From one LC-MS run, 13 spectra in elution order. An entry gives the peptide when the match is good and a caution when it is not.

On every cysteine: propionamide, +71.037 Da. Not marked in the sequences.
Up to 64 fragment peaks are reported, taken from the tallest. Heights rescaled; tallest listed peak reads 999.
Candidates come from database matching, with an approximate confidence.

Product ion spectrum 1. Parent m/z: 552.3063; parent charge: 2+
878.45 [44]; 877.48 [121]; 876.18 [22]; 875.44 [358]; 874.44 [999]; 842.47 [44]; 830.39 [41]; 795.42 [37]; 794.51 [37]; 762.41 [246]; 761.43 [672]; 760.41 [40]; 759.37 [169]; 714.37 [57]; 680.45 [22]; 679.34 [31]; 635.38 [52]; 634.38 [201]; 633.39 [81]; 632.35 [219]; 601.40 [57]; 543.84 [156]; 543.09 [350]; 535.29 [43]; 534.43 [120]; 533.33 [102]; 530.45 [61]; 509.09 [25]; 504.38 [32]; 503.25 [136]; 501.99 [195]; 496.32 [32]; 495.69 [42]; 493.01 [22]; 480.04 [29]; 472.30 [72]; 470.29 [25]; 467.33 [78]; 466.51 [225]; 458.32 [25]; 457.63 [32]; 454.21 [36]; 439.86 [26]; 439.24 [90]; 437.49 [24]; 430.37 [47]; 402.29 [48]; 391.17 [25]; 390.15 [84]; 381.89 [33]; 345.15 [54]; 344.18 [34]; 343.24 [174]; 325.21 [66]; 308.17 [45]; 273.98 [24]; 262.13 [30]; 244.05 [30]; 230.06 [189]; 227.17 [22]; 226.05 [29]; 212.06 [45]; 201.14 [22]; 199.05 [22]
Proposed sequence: TKIEEIQSR - 99%
Molecular formula: C46H82N14O17 | Matched intensity: 64% | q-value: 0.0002
Fragment ions: 262.13 (y2); 390.15 (y3); 503.25 (y4); 632.35 (y5); 761.43 (y6); 874.44 (y7); 501.99 (y8^2); 230.06 (b2); 343.24 (b3); 472.30 (b4); 601.40 (b5); 714.37 (b6); 842.47 (b7); 212.06 (b2-18); 325.21 (b3-18); 454.21 (b4-18); 543.09 (precursor-18^2); 391.17 (y3 iso1); 504.38 (y4 iso1); 633.39 (y5 iso1); 762.41 (y6 iso1); 875.44 (y7 iso1)

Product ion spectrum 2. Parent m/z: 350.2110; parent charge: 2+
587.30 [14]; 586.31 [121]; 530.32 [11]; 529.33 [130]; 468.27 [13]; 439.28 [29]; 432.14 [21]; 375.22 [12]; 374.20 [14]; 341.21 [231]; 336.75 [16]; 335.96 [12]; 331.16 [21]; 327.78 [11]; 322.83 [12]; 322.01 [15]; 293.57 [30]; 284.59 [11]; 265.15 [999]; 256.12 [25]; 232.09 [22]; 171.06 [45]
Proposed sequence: IGPTVGR - 99%
Molecular formula: C30H54N10O9 | Matched intensity: 80% | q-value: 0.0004
Fragment ions: 232.09 (y2); 331.16 (y3); 432.14 (y4); 529.33 (y5); 265.15 (y5^2); 586.31 (y6); 293.57 (y6^2); 171.06 (b2); 468.27 (b5); 256.12 (y5-18^2); 530.32 (y5 iso1); 587.30 (y6 iso1)

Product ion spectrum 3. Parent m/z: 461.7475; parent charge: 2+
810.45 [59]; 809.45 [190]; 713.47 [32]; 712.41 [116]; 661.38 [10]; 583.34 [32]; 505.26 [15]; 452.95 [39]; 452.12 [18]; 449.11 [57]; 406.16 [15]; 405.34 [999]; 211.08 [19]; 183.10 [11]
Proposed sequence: IPEYSSVK - 90%
Molecular formula: C42H67N9O14 | Matched intensity: 91% | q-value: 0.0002
Fragment ions: 583.34 (y5); 712.41 (y6); 809.45 (y7); 405.34 (y7^2); 452.95 (precursor-18^2); 713.47 (y6 iso1); 810.45 (y7 iso1)

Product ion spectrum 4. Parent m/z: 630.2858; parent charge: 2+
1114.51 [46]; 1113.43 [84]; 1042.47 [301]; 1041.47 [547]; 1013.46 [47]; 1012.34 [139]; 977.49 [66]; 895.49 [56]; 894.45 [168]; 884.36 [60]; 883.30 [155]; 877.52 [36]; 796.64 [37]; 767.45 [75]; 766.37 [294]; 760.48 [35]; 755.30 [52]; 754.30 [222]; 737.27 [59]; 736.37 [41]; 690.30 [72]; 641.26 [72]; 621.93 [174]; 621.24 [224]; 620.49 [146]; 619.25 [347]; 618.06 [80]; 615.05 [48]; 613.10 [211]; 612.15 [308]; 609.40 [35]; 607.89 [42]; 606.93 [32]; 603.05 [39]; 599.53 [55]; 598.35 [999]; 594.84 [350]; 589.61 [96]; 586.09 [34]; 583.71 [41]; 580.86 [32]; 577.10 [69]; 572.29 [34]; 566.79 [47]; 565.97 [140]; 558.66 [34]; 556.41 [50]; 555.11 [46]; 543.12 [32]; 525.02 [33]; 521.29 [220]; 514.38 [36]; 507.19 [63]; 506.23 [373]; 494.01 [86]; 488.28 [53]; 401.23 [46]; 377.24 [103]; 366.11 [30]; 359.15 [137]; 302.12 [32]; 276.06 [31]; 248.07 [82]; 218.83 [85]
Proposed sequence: AM[Oxidation]M[Oxidation]QFLEETK - 99%
Molecular formula: C53H86N12O19S2 | Matched intensity: 57% | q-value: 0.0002
Fragment ions: 248.07 (y2); 377.24 (y3); 506.23 (y4); 619.25 (y5); 766.37 (y6); 894.45 (y7); 1041.47 (y8); 521.29 (y8^2); 594.84 (y9^2); 366.11 (b3); 494.01 (b4); 641.26 (b5); 754.30 (b6); 883.30 (b7); 1012.34 (b8); 1113.43 (b9); 359.15 (y3-18); 488.28 (y4-18); 736.37 (b6-18); 737.27 (b6-17); 621.24 (precursor-18^2); 507.19 (y4 iso1); 755.30 (b6 iso1); 767.45 (y6 iso1); 884.36 (b7 iso1); 895.49 (y7 iso1); 1013.46 (b8 iso1); 1042.47 (y8 iso1); 1114.51 (b9 iso1)

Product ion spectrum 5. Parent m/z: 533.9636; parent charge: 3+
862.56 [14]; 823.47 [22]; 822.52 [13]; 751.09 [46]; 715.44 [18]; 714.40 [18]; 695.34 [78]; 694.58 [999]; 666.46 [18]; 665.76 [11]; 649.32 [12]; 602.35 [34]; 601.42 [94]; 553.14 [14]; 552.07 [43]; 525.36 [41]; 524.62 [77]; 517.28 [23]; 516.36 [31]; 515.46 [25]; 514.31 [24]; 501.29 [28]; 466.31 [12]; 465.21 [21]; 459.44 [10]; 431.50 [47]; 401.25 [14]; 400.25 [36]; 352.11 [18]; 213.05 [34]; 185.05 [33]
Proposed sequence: VIGEVTPEKIEMVR - 90%
Molecular formula: C70H122N18O22S | Matched intensity: 67% | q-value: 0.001
Fragment ions: 552.07 (y9^2); 601.42 (y10^2); 694.58 (y12^2); 751.09 (y13^2); 213.05 (b2); 516.36 (y4-18); 185.05 (a2)

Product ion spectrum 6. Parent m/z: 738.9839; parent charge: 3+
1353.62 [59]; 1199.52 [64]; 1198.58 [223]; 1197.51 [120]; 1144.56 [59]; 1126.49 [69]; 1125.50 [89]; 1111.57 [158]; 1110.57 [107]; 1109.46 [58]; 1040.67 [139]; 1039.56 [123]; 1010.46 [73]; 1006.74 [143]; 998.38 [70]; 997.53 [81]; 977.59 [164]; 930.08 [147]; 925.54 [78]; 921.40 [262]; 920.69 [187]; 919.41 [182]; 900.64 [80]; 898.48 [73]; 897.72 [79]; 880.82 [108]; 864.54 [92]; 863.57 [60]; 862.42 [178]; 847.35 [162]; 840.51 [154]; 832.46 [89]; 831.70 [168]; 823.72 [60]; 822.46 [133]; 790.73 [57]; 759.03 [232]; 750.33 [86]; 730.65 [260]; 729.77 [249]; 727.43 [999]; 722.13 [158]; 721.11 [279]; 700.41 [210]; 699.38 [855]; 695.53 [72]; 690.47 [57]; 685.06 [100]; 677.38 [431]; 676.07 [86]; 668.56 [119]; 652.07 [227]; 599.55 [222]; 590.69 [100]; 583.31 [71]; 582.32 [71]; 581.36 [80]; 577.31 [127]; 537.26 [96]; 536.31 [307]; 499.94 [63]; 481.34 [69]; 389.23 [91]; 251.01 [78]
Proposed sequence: SGVLNM[Oxidation]NDYDGNGYYFNAGK - 90%
Molecular formula: C96H135N25O34S | Matched intensity: 39% | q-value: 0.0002
Fragment ions: 389.23 (y4); 536.31 (y5); 699.38 (y6); 862.42 (y7); 919.41 (y8); 685.06 (y12^2); 930.08 (y16^2); 847.35 (b8); 1010.46 (b9); 1125.50 (b10); 1353.62 (b13); 677.38 (b13^2); 759.03 (b14^2); 840.51 (b15^2); 1006.74 (b18^2); 977.59 (y17-18^2); 997.53 (b18-18^2); 537.26 (y5 iso1); 700.41 (y6 iso1); 863.57 (y7 iso1); 1126.49 (b10 iso1)

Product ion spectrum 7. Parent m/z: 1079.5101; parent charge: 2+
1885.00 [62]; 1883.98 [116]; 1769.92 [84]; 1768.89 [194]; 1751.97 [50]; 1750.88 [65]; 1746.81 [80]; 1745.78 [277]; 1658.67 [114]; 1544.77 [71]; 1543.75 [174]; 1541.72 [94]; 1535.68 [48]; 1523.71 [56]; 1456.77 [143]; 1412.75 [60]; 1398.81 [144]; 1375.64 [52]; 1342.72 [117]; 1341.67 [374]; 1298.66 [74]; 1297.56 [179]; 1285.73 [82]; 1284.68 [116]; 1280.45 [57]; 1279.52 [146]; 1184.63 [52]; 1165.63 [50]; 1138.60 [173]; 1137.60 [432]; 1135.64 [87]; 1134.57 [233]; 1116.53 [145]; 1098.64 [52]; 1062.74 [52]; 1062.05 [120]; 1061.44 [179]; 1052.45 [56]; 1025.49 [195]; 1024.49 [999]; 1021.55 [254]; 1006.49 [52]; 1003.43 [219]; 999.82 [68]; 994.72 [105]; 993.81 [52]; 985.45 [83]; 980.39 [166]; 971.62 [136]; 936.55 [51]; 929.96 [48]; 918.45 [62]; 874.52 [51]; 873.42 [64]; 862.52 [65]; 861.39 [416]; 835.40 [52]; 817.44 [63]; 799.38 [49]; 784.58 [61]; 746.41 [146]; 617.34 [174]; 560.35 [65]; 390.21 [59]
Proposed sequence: VVTLSDSDGFIYDEGGIDQK - 99%
Molecular formula: C94H144N22O36 | Matched intensity: 81% | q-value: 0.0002
Fragment ions: 390.21 (y3); 560.35 (y5); 617.34 (y6); 746.41 (y7); 861.39 (y8); 1024.49 (y9); 1137.60 (y10); 1284.68 (y11); 1341.67 (y12); 1456.77 (y13); 1543.75 (y14); 1658.67 (y15); 1745.78 (y16); 873.42 (y16^2); 929.96 (y17^2); 980.39 (y18^2); 817.44 (b8); 1021.55 (b10); 1134.57 (b11); 1297.56 (b12); 1412.75 (b13); 1541.72 (b14); 1768.89 (b17); 1883.98 (b18); 1006.49 (y9-18); 971.62 (y18-18^2); 799.38 (b8-18); 1003.43 (b10-18); 1116.53 (b11-18); 1523.71 (b14-18); 1750.88 (b17-18); 862.52 (y8 iso1); 1025.49 (y9 iso1); 1135.64 (b11 iso1); 1138.60 (y10 iso1); 1285.73 (y11 iso1); 1298.66 (b12 iso1); 1342.72 (y12 iso1); 1544.77 (y14 iso1); 1746.81 (y16 iso1); 1751.97 (b17-18 iso1); 1769.92 (b17 iso1); 1885.00 (b18 iso1)

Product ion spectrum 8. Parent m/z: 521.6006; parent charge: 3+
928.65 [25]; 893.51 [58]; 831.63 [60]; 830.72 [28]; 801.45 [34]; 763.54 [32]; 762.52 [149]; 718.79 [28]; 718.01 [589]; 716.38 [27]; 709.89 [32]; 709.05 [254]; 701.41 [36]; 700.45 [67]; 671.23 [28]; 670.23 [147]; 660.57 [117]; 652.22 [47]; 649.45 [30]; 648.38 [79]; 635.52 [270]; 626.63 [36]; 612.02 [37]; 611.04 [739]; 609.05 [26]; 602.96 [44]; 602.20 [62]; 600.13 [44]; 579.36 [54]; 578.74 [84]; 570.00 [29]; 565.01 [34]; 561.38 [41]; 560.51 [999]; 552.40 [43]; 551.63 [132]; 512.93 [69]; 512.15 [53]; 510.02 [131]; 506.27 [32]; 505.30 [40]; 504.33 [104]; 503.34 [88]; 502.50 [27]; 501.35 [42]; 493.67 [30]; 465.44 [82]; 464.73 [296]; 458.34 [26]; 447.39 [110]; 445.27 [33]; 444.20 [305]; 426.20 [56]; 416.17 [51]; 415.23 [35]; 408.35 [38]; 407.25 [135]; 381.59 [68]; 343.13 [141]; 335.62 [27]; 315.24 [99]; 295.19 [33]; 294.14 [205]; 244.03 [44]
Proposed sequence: GADVTPEMNQLLFK - 99%
Molecular formula: C69H111N17O22S | Matched intensity: 70% | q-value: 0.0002
Fragment ions: 294.14 (y2); 407.25 (y3); 648.38 (y5); 762.52 (y6); 893.51 (y7); 447.39 (y7^2); 560.51 (y9^2); 611.04 (y10^2); 660.57 (y11^2); 718.01 (y12^2); 244.03 (b3); 343.13 (b4); 444.20 (b5); 670.23 (b7); 335.62 (b7^2); 801.45 (b8); 578.74 (b11^2); 635.52 (b12^2); 426.20 (b5-18); 315.24 (a4); 503.34 (y4-17 or y8-17^2); 709.05 (b13^2 or y12-18^2); 408.35 (y3 iso1); 445.27 (b5 iso1); 649.45 (y5 iso1); 671.23 (b7 iso1); 763.54 (y6 iso1)

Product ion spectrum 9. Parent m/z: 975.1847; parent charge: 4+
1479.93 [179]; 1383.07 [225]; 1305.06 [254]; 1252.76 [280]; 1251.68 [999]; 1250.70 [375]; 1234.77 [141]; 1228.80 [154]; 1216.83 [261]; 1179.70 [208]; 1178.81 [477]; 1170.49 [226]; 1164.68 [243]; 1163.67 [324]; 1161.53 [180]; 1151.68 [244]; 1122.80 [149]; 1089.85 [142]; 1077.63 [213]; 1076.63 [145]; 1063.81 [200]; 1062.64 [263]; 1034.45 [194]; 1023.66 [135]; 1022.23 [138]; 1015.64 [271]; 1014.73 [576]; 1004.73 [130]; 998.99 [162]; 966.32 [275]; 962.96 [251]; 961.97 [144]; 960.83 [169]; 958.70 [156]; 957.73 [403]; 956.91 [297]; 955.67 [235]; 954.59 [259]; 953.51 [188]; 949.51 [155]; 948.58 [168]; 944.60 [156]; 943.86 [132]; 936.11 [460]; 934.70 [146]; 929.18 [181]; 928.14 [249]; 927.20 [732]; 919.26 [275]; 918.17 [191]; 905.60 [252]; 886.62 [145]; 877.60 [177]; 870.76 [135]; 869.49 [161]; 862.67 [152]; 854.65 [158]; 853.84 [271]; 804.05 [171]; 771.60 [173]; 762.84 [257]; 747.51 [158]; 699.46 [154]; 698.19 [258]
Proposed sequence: DVSENTEYDKM[Oxidation]TIQTVTADSIM[Oxidation]MNNEDNDITLSK - 50%; else DVSENTEYDKM[Oxidation]TIQTVTADSIMM[Oxidation]NNEDNDITLSK - 40%
These differ only in where the modification sits.
Fragment ions for the first candidate: 905.60 (y8); 1034.45 (y9); 1014.73 (y18^2); 1178.81 (y21^2); 886.62 (b15^2); 936.11 (b16^2); 1022.23 (b18^2)

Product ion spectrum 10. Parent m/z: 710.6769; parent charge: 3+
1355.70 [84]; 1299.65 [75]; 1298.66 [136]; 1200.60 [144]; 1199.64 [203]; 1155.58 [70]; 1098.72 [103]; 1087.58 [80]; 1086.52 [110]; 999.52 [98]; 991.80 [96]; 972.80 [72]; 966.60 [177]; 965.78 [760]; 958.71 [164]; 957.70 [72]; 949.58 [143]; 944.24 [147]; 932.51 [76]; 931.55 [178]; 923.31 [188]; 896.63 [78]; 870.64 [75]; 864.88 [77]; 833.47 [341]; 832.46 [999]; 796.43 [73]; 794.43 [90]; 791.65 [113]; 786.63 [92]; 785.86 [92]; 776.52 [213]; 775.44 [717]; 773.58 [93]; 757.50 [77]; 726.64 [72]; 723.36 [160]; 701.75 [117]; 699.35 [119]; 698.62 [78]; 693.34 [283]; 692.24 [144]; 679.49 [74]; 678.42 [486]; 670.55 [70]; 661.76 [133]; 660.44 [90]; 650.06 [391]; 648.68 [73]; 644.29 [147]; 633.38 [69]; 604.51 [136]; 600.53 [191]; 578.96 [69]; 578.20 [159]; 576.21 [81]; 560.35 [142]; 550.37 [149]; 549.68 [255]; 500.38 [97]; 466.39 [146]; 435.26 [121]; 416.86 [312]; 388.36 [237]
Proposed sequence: AEPYVYAEYLVGPENPYR - 99%
Molecular formula: C100H140N22O30 | Matched intensity: 63% | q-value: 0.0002
Fragment ions: 435.26 (y3); 678.42 (y5); 775.44 (y6); 388.36 (y6^2); 832.46 (y7); 416.86 (y7^2); 931.55 (y8); 466.39 (y8^2); 604.51 (y10^2); 785.86 (y13^2); 965.78 (y16^2); 560.35 (b5); 723.36 (b6); 794.43 (b7); 1086.52 (b9); 1199.64 (b10); 600.53 (b10^2); 1298.66 (b11); 650.06 (b11^2); 1355.70 (b12); 791.65 (b14^2); 757.50 (y6-18); 679.49 (y5 iso1); 776.52 (y6 iso1); 833.47 (y7 iso1); 932.51 (y8 iso1); 1087.58 (b9 iso1); 1200.60 (b10 iso1); 1299.65 (b11 iso1)

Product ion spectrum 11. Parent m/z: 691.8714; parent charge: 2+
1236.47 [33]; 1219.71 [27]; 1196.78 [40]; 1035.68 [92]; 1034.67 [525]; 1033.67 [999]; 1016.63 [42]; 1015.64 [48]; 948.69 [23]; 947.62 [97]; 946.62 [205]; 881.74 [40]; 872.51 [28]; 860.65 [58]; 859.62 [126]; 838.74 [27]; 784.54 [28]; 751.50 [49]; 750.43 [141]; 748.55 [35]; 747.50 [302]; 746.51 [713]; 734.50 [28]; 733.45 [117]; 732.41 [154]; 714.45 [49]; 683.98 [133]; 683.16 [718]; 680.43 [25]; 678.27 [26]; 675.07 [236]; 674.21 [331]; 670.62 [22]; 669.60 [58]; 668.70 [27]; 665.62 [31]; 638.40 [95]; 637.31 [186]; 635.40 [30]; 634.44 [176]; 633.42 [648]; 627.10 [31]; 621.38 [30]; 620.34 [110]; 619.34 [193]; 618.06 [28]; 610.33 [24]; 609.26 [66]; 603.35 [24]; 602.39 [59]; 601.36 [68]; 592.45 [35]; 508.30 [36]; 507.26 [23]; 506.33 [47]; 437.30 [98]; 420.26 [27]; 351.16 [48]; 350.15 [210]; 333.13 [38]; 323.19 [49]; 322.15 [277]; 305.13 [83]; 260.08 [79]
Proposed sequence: WYSSILPEFLK - 99%
Molecular formula: C69H99N13O17 | Matched intensity: 73% | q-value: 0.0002
Fragment ions: 633.42 (y5); 746.51 (y6); 859.62 (y7); 946.62 (y8); 1033.67 (y9); 1196.78 (y10); 350.15 (b2); 437.30 (b3); 637.31 (b5); 750.43 (b6); 1015.64 (y9-18); 420.26 (b3-17); 506.33 (b4-18); 619.34 (b5-18); 732.41 (b6-18); 322.15 (a2); 683.16 (precursor-18^2); 351.16 (b2 iso1); 634.44 (y5 iso1); 638.40 (b5 iso1); 747.50 (y6 iso1); 751.50 (b6 iso1); 860.65 (y7 iso1); 947.62 (y8 iso1); 1034.67 (y9 iso1)

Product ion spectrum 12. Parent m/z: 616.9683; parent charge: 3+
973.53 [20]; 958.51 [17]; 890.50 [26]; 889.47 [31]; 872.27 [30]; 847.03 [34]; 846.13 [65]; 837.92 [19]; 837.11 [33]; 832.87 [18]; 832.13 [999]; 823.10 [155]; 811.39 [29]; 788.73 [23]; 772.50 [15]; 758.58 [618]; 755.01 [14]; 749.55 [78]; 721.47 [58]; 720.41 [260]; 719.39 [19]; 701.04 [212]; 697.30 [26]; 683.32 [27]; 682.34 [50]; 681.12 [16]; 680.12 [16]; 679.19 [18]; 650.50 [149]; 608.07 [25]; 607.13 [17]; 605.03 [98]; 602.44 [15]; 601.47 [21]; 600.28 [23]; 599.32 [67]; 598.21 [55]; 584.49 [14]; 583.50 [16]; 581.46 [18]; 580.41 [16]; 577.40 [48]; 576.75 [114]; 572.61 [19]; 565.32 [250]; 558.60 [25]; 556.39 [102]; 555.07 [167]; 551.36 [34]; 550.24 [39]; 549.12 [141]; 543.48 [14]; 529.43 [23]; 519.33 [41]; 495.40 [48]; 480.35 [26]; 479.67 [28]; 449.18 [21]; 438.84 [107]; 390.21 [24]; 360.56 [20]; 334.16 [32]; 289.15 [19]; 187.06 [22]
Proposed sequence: DAFDTFYLRPFDVSR - 99%
Molecular formula: C86H121N21O25 | Matched intensity: 75% | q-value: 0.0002
Fragment ions: 720.41 (y6); 438.84 (y7^2); 495.40 (y8^2); 576.75 (y9^2); 650.50 (y10^2); 701.04 (y11^2); 758.58 (y12^2); 832.13 (y13^2); 555.07 (y13^3); 187.06 (b2); 334.16 (b3); 449.18 (b4); 697.30 (b6); 973.53 (b8); 565.32 (b9^2); 823.10 (y13-18^2); 549.12 (y13-18^3); 556.39 (b9-18^2); 605.03 (b10-18^2); 721.47 (y6 iso1)

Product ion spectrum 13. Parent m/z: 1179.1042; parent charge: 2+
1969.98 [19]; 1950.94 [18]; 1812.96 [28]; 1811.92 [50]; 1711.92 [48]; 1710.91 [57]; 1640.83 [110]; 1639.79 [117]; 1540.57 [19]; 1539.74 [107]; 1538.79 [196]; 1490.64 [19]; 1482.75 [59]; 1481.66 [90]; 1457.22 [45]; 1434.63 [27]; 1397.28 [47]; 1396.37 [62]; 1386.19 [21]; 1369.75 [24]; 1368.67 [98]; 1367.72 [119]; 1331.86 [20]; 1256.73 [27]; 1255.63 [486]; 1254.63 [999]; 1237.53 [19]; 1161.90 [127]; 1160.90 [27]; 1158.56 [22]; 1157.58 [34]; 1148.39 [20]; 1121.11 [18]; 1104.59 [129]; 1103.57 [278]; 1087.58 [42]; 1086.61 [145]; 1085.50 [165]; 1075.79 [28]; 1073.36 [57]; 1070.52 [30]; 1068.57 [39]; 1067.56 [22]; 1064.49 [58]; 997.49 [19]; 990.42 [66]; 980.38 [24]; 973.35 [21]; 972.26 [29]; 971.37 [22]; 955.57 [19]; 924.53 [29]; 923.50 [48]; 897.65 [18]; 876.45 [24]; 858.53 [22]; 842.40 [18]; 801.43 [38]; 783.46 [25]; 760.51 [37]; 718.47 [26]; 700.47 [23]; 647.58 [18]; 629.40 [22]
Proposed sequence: VIGEFTATGNLPSFYEELITR - 99%
Molecular formula: C108H165N25O34 | Matched intensity: 79% | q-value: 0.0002
Fragment ions: 760.51 (y6); 923.50 (y7); 1070.52 (y8); 1157.58 (y9); 1254.63 (y10); 1367.72 (y11); 1481.66 (y12); 1538.79 (y13); 1639.79 (y14); 1710.91 (y15); 1811.92 (y16); 718.47 (b7); 876.45 (b9); 990.42 (b10); 1103.57 (b11); 1434.63 (b14); 629.40 (b6-18); 700.47 (b7-18); 801.43 (b8-18); 858.53 (b9-18); 1085.50 (b11-18); 1950.94 (b18-18); 924.53 (y7 iso1); 1086.61 (b11-18 iso1); 1104.59 (b11 iso1); 1158.56 (y9 iso1); 1255.63 (y10 iso1); 1368.67 (y11 iso1); 1482.75 (y12 iso1); 1539.74 (y13 iso1); 1640.83 (y14 iso1); 1711.92 (y15 iso1); 1812.96 (y16 iso1)

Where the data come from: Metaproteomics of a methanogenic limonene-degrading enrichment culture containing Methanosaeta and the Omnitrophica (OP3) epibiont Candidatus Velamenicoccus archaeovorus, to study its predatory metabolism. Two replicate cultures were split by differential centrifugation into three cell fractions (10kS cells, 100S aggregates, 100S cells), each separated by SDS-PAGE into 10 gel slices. Conditions of this sample: run type: fraction series; organism: Methanosaeta and Candidatus Velamenicoccus archaeovorus (enrichment culture); material: cells; medium: methanogenic medium with limonene as carbon source; extract: 10 000 S pellet (10kS cells); fraction: gel slice 02. The peptides come from proteins digested with trypsin. The instrument in this experiment was LTQ Orbitrap Velos; ions were fragmented by CID. Fragments were measured at unit resolution, so match them within 0.5 m/z.